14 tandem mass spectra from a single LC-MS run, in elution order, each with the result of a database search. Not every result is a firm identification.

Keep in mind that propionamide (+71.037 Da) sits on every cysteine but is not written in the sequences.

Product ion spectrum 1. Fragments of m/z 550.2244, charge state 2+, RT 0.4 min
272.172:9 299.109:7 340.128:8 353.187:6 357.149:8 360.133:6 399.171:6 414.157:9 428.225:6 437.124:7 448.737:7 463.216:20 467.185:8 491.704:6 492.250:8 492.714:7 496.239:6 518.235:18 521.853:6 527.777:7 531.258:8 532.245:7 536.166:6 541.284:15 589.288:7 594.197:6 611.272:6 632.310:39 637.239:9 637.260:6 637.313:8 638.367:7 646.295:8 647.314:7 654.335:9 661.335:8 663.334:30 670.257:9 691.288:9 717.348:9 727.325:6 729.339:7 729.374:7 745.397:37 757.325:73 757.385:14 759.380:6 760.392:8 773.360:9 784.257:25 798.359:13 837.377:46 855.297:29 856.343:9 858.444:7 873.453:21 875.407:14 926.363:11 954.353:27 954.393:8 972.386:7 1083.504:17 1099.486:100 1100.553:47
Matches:
1. DM(ox)CLSDSNK, good, 90%
Precursor error: +1.9 ppm
Cleavages seen: 4 of 8
Labelled peaks:
b3+: 437.124
y4+: 463.216
y8++: 492.714
y5-H2O+: 532.245
b5+: 637.239
y6-NH3+: 646.295
y6+: 663.334
y7+: 837.377

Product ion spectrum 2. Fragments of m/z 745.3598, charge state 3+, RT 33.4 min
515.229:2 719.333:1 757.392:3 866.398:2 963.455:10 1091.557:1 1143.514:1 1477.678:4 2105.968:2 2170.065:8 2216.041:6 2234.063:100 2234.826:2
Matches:
1. KGPVM(ox)EVPCDKPFSEEQAR, good, 90%
Precursor error: +3.1 ppm
Cleavages seen: 6 of 18
Labelled peaks:
y6+: 719.333
b7+: 757.392
y7+: 866.398
y8+: 963.455
y9+: 1091.557
b10+: 1143.514
y12+: 1477.678
y18+: 2105.968
precursor+: 2234.063

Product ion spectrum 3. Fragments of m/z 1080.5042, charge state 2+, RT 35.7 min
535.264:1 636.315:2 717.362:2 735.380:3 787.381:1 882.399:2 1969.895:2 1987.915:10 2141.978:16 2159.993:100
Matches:
1. ATPQHTVSFTCESHGFSPR, good, 90%
Precursor error: +3.9 ppm
Cleavages seen: 5 of 18
Labelled peaks:
b5+: 535.264
b6+: 636.315
b7+: 735.380
y7+: 787.381
y17-H2O+: 1969.895
y17+: 1987.915
precursor+: 2159.993

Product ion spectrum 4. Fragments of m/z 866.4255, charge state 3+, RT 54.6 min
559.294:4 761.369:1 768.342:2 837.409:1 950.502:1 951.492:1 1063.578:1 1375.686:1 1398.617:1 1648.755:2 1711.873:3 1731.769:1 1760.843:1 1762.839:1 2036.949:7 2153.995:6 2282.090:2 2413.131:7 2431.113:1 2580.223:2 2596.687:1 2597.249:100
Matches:
1. AIMKDPDDHTVCHLLFANQTEK, good, 90%
Precursor error: +5.1 ppm
Cleavages seen: 8 of 21
Labelled peaks:
b5+: 559.294
y19+++: 761.369
y7+: 837.409
y8+: 950.502
y9+: 1063.578
y14+: 1711.873
b15+: 1760.843
y18+: 2153.995
y19+: 2282.090
y20+: 2413.131
precursor+: 2597.249

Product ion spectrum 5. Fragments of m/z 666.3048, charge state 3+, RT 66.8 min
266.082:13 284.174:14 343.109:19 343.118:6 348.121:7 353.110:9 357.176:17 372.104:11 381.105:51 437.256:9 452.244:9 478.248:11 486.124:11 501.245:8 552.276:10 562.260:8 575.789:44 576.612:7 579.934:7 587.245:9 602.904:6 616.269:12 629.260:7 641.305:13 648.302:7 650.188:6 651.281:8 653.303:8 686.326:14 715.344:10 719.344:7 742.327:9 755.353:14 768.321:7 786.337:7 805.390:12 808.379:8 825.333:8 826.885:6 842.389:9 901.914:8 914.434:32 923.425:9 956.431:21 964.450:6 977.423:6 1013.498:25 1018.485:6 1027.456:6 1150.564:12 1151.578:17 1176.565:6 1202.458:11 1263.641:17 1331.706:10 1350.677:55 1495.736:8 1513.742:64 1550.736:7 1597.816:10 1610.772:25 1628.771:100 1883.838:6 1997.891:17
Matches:
1. DAGIYYCLASNNYGM(ox)VR, good, 90%
Precursor error: +5.3 ppm
Cleavages seen: 6 of 16
Labelled peaks:
b4+: 357.176
y4+: 478.248
y10-NH3++: 562.260
y5+: 641.305
y6+: 755.353
y7-CH4SO+: 805.390
y8+: 956.431
y9+: 1027.456

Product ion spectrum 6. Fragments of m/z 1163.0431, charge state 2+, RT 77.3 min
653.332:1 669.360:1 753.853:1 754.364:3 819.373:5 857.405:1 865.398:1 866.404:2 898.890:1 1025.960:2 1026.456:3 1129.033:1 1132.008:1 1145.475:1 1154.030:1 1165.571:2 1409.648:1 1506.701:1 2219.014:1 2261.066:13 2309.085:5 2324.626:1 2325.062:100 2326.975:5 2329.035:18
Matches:
1. GM(ox)VLLCDPPYHFPDDLSYR, tentative, 60%
Labelled peaks:
y12++: 753.853
b7+: 819.373
y7+: 865.398
precursor-H2O++: 1154.030
y11+: 1409.648
y12+: 1506.701
precursor+: 2325.062

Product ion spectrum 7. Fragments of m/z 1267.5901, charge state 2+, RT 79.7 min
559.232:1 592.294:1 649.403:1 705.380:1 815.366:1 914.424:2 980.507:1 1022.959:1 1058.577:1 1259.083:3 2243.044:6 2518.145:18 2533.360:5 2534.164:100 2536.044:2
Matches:
1. QYPWGVAEVENGEHCDFTILR, tentative, 60%
Labelled peaks:
y5+: 649.403
precursor-NH3++: 1259.083
y19+: 2243.044
precursor+: 2534.164

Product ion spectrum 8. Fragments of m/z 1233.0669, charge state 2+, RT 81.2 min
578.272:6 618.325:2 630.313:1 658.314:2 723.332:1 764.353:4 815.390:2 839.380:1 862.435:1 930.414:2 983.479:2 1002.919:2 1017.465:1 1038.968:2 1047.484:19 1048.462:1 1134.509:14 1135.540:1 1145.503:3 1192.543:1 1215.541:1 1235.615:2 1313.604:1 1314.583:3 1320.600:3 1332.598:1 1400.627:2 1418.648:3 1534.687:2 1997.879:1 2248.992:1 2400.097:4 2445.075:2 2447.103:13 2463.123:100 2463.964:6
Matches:
1. VAIDETWDSQSVSPWWQQM(ox)R, good, 90%
Precursor error: +3.0 ppm
Cleavages seen: 8 of 19
Labelled peaks:
y4+: 578.272
y5+: 764.353
b7+: 815.390
b8+: 930.414
y7-CH4SO+: 983.479
b9+: 1017.465
y7+: 1047.484
y8+: 1134.509
b10+: 1145.503
b12-H2O+: 1313.604
b12-NH3+: 1314.583
y10+: 1320.600
b13-H2O+: 1400.627
b13+: 1418.648
b17-H2O+: 1997.879

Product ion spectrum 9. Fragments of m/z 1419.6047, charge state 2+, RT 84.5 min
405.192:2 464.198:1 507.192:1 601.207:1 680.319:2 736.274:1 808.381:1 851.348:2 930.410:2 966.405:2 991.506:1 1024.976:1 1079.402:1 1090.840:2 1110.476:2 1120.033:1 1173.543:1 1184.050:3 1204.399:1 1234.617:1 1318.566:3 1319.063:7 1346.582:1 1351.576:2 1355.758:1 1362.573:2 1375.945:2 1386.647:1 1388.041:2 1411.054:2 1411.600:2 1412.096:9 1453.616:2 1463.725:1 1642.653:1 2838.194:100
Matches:
1. TTPQYMENMEQVFEQCQQFEEK, good, 90%
Precursor error: -1.2 ppm
Cleavages seen: 6 of 21
Labelled peaks:
y3+: 405.192
y5+: 680.319
y6+: 808.381
b7+: 851.348
b9-NH3+: 1079.402
y8+: 1110.476
y20++: 1318.566
y20++ isotope: 1319.063
precursor-NH3++: 1411.054
precursor+: 2838.194

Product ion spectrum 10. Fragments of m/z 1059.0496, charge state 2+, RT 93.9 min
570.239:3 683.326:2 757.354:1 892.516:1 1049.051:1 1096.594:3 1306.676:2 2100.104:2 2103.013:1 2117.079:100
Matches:
1. (pyro)-QSLEELKPIYEQICEIK, tentative, 60%
Labelled peaks:
b5+: 570.239
b6+: 683.326
y10+: 1306.676
precursor+: 2117.079

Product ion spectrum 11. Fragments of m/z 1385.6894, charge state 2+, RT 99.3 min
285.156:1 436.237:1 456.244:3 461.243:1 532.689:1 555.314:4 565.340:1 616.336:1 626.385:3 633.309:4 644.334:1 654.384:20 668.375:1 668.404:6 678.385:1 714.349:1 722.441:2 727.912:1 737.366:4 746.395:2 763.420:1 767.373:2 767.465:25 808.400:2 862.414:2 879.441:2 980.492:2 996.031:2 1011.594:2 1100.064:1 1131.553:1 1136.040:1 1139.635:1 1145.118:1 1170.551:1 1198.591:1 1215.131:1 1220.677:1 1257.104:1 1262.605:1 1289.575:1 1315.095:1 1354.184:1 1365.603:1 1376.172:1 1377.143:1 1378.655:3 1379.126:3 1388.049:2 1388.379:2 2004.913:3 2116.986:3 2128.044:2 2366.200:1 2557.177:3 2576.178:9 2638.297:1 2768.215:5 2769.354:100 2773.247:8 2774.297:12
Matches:
1. AGDVVLVIPFQNPEEQDEGWLMGVK, tentative, 60%
Labelled peaks:
b6+: 555.314
a7+: 626.385
b7+: 654.384
b8+: 767.465
b10+: 1011.594
b11+: 1139.635
y18+: 2116.986

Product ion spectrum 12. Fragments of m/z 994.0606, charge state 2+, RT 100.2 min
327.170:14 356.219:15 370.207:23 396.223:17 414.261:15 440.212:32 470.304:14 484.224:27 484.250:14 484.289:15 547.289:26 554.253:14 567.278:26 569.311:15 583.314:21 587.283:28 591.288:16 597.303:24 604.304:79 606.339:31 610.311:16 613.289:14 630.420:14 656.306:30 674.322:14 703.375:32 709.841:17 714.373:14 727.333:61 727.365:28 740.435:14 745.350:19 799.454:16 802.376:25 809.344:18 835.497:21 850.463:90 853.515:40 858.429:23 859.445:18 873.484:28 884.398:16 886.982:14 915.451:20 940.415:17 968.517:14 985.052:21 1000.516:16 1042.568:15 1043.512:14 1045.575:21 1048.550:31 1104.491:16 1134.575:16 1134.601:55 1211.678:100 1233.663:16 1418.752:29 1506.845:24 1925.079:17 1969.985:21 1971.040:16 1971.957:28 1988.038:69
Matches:
1. ITVVGVGQVGMACAISILGK, good, 90%
Precursor error: +3.0 ppm
Cleavages seen: 4 of 19
Labelled peaks:
y6+: 630.420
b9-H2O+: 835.497
b9+: 853.515
precursor-H2O++: 985.052
y11+: 1134.601
y12+: 1233.663
y14+: 1418.752

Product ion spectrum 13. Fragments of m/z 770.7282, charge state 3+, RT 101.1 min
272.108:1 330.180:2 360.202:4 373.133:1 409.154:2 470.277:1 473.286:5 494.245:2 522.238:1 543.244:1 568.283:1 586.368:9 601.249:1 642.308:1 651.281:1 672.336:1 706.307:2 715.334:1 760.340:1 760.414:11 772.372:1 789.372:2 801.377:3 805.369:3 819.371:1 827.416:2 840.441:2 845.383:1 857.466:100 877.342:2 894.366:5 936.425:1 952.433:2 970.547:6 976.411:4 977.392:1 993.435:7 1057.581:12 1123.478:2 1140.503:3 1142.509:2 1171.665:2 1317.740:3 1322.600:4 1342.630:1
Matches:
1. GMYGIENEVFLSLPCILNAR, firm, 99%
Precursor error: +3.4 ppm
Cleavages seen: 13 of 19
Labelled peaks:
int. PC: 272.108
y3+: 360.202
int. ENE: 373.133
b4+: 409.154
y4+: 473.286
a5+: 494.245
b5+: 522.238
y5+: 586.368
b6+: 651.281
y6+: 760.414
y7-NH3+: 840.441
y7+: 857.466
b8-NH3+: 877.342
b8+: 894.366
y8+: 970.547
b9-NH3+: 976.411
b9+: 993.435
y9+: 1057.581
b10-NH3+: 1123.478
b10+: 1140.503
y11+: 1317.740
b12-H2O+: 1322.600

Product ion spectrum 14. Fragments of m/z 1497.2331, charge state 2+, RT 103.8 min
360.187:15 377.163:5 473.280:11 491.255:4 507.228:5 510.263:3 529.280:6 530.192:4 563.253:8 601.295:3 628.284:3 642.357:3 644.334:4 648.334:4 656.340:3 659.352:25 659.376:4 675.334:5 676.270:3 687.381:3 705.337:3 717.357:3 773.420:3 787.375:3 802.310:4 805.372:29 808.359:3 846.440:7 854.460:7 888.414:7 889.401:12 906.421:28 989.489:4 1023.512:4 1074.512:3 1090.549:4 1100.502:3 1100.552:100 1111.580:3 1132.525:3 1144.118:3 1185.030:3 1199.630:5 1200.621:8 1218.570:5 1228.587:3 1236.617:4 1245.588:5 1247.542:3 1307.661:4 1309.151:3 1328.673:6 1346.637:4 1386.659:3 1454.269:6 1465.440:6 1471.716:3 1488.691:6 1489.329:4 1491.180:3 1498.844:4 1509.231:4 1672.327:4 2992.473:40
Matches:
1. SNVDFLETPELTSTM(ox)LVPASWWILNN, good, 90%
Precursor error: -0.4 ppm
Cleavages seen: 11 of 25
Labelled peaks:
y3+: 360.187
y4+: 473.280
b5+: 563.253
int. PASWW: 628.284
y5+: 659.352
b7-H2O+: 787.375
b7+: 805.372
b8-H2O+: 888.414
b8-NH3+: 889.401
b8+: 906.421
y9+: 1100.552
b10+: 1132.525
y10+: 1199.630
b11-NH3+: 1228.587
b11+: 1245.588
b12+: 1346.637
precursor-NH3++: 1488.691

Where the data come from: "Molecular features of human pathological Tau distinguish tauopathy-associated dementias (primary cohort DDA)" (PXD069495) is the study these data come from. The biological source of the sample is Homo sapiens. Sample details: material: cerebral cortex; clinical group: chronic traumatic encephalopathy; extract: sarkosyl-insoluble fraction. Cleavage enzyme: trypsin. Spectrometer: timsTOF Pro.